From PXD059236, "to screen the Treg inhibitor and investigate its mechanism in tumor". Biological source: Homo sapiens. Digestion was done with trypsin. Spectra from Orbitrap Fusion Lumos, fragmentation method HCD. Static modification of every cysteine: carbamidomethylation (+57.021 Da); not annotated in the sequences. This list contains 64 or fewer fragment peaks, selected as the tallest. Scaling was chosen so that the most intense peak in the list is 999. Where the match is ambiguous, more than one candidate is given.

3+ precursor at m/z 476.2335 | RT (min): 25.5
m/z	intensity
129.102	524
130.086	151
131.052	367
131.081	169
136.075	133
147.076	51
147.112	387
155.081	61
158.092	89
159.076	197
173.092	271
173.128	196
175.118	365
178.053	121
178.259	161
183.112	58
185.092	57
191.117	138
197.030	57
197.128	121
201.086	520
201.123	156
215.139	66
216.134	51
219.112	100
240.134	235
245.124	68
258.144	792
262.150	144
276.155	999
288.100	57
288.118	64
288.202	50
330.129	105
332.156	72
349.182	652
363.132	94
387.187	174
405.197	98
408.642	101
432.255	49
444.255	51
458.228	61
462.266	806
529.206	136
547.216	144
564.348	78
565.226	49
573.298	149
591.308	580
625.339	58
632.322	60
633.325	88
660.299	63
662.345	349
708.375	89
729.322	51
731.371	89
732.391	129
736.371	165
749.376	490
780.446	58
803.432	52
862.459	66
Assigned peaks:
- y1 +R, 175.118
- y2 +S, 262.150
- y3 +S, 349.182
- y4 +L, 462.266
- y5 +E, 591.308
- y6 +A, 662.345
- y7 +S, 749.376
- y8 +L, 862.459
- b2 +AS, 159.076
- b4 +GM[Oxidation], 363.132
- b6 +TT, 565.226
- y1-NH3, 158.092
- y2-NH3, 245.124
- y3-NH3, 332.156
- y4-H2O, 444.255
- y5-H2O, 573.298
- y7-H2O, 731.371
- b6-H2O, 547.216
- b7-H2O, 660.299
- a2, 131.081
- internal SAE, 288.118
Putative peptide: ASGM[Oxidation]TTLSAELSSR
Est. probability: 0.99
Mods: oxidation on M4
Formula: C56H99N17O24S
Calculated monoisotopic mass: 1425.6770 Da
Mass error: +1.2 ppm
Cleavages seen: 10 of 13
From protein: Runt-related transcription factor 1 (RUNX1, Q01196)
Position in protein: 280-293
Observed mass: 1425.679 Da
Residues whose order the peaks leave open: A1-S2, G3-M4